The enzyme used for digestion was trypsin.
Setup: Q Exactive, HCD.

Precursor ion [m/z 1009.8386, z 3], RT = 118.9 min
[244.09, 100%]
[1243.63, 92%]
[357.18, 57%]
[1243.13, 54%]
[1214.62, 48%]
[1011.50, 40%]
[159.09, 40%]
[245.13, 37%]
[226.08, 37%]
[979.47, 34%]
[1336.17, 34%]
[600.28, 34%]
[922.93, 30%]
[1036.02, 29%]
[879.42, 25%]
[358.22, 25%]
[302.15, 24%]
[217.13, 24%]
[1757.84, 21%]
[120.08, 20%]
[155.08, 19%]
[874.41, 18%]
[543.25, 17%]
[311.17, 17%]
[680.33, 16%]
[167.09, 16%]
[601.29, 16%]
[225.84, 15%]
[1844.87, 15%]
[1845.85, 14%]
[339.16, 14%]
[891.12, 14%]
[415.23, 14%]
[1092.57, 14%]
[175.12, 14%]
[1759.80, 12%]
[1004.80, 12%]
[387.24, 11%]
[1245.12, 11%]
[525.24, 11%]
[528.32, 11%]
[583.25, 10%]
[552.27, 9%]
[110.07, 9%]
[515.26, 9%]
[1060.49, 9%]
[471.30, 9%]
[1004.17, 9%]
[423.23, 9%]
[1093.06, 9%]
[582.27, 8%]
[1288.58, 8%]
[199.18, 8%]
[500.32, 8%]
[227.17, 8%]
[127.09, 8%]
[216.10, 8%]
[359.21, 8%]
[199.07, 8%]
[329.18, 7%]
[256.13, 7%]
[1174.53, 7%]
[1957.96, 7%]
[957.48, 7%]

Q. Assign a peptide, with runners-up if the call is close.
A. ENIWGPFLIISPASTLNNWH[Carbamidomethyl]QEFTR 90%

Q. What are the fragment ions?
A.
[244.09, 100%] [b2]
[1243.63, 92%] [y21^2+ 13C]
[357.18, 57%] [b3]
[1243.13, 54%] [y21^2+]
[1214.62, 48%] [y20^2+]
[1011.50, 40%] [?]
[159.09, 40%] [imm. W]
[245.13, 37%] [internal PF]
[226.08, 37%] [b2-H2O]
[979.47, 34%] [y16^2+]
[1336.17, 34%] [y22^2+]
[600.28, 34%] [b5]
[922.93, 30%] [y15^2+]
[1036.02, 29%] [y17^2+]
[879.42, 25%] [y14^2+]
[358.22, 25%] [?]
[302.15, 24%] [internal GPF]
[217.13, 24%] [internal PF-CO]
[1757.84, 21%] [y14]
[120.08, 20%] [imm. F]
[155.08, 19%] [internal GP]
[874.41, 18%] [y6]
[543.25, 17%] [b4]
[311.17, 17%] [?]
[680.33, 16%] [y5]
[167.09, 16%] [?]
[601.29, 16%] [?]
[225.84, 15%] [?]
[1844.87, 15%] [y15]
[1845.85, 14%] [?]
[339.16, 14%] [b3-H2O]
[891.12, 14%] [y22^3+]
[415.23, 14%] [internal GPFL]
[1092.57, 14%] [y18^2+]
[175.12, 14%] [y1]
[1759.80, 12%] [?]
[1004.80, 12%] [?]
[387.24, 11%] [?]
[1245.12, 11%] [?]
[525.24, 11%] [b4-H2O]
[528.32, 11%] [?]
[583.25, 10%] [b5-NH3]
[552.27, 9%] [y4]
[110.07, 9%] [imm. H]
[515.26, 9%] [a4]
[1060.49, 9%] [y7]
[471.30, 9%] [internal PFLI]
[1004.17, 9%] [prec-NH3^3+]
[423.23, 9%] [y3]
[1093.06, 9%] [?]
[582.27, 8%] [b5-H2O]
[1288.58, 8%] [y9]
[199.18, 8%] [internal LI-CO]
[500.32, 8%] [?]
[227.17, 8%] [internal LI]
[127.09, 8%] [internal GP-CO]
[216.10, 8%] [a2]
[359.21, 8%] [?]
[199.07, 8%] [?]
[329.18, 7%] [a3]
[256.13, 7%] [internal SPA]
[1174.53, 7%] [y8]
[1957.96, 7%] [y16]
[957.48, 7%] [b8]